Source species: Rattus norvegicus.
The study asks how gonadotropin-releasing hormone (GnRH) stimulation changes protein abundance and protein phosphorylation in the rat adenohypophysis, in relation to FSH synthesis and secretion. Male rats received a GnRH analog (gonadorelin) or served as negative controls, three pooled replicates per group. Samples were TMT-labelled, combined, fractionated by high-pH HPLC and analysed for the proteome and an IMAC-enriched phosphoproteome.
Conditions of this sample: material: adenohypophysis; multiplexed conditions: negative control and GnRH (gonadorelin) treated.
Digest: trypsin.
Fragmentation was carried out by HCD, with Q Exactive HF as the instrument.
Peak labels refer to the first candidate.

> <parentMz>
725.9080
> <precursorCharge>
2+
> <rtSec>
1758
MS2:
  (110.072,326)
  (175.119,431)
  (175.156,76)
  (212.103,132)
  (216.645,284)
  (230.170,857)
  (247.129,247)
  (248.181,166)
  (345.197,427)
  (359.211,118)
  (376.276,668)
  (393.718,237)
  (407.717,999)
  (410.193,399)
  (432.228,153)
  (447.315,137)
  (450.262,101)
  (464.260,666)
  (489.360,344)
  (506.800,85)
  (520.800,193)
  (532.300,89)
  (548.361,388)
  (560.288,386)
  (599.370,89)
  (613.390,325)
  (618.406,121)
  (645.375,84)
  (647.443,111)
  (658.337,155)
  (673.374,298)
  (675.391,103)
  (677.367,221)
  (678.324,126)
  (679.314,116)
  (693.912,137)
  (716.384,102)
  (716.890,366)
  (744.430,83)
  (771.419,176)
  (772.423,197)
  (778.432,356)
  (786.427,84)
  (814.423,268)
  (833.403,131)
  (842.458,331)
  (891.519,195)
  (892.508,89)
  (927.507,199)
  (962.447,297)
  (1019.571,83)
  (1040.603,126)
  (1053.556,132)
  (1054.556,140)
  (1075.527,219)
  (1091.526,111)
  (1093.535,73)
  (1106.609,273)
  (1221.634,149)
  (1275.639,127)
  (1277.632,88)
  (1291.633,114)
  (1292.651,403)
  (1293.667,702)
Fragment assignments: y1 (376.276), y2 (489.360), y3 (618.406), y4 (778.432), y5 (891.519), y6 (1019.571), y7 (1106.609), b1 (345.197), b2 (432.228), b3 (560.288), b4 (673.374), b5 (833.403), b6 (962.447), b7 (1075.527), a4 (645.375), whole tag (230.170)
Matches:
  [TMT6plex]-DSQIC[Carbamidomethyl]ELK[TMT6plex] (prob. 0.90)
PTMs: a TMT 6/10/11-plex tag on the N-terminus, carbamidomethylation on C5 and a TMT 6/10/11-plex tag on K8
Formula: C56[13C]8H109N13[15N]2O20S
Precursor error: +7.7 ppm
Explained intensity: 32%
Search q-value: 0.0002
Order not shown by the fragments: none